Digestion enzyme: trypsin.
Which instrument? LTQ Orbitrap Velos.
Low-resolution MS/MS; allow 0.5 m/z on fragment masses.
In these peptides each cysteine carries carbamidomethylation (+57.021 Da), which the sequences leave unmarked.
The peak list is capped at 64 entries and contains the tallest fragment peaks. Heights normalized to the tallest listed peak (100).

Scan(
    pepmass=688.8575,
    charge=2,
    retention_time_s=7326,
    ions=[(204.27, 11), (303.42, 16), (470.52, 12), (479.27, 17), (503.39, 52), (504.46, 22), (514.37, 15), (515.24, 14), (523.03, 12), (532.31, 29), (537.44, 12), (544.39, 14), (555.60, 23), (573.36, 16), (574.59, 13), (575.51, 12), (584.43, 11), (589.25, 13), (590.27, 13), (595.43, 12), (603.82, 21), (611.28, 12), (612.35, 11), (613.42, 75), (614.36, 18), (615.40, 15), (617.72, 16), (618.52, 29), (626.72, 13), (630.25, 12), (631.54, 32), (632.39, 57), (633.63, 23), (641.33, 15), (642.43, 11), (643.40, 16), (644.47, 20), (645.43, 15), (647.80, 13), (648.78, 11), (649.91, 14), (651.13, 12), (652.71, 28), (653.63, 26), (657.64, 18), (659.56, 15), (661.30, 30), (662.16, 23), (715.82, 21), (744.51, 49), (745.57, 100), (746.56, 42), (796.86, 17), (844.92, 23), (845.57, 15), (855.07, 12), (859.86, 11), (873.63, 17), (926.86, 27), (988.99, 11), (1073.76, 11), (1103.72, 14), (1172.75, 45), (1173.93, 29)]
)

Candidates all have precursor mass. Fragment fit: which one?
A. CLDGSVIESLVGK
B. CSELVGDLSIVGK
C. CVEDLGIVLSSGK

A, which is CLDGSVIESLVGK. The b and y ions that match come to 9 for A, 5 for B and 7 for C.

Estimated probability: 99%
Assigned peaks:
mz,ion
204.27,y2+
303.42,y3+
503.39,y5+
504.46,y5+ isotope
632.39,y6+ or b6+
745.57,y7+
746.56,y7+ isotope
1103.72,y11+